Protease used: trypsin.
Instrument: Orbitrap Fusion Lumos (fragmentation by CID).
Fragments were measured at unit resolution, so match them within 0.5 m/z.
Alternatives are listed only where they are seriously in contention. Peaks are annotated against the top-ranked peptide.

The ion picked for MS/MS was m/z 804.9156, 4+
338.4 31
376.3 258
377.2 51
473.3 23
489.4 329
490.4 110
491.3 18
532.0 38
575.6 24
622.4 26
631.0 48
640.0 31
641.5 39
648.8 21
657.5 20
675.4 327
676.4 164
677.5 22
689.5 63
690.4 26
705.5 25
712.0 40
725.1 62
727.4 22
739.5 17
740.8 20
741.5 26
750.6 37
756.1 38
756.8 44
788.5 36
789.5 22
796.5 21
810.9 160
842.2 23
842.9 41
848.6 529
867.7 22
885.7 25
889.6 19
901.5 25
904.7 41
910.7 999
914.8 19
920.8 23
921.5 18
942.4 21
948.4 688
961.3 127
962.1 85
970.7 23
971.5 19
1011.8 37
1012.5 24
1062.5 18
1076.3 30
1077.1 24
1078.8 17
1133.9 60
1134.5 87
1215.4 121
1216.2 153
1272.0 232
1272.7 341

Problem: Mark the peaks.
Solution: y1 376.3, y2 489.4, y3 675.4, y3++ 338.4, y4 788.5, y11++ 920.8, b4 705.5, b7 1062.5, b10++ 689.5, b15++ 1076.3, b17++ 1215.4, b18++ 1272.0, y3-H2O 657.5, b13++ or y12-H2O++ 961.3, y1 iso1 377.2, y2 iso1 490.4, y3 iso1 676.4, y4 iso1 789.5

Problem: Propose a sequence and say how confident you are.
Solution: [+229.1629]-C[+57.0215]DVTDNQSEVADK[+229.1629]TEDYLWLK[+229.1629] - secure

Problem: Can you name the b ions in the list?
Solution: b4, b7, b10, b15, b17 and b18.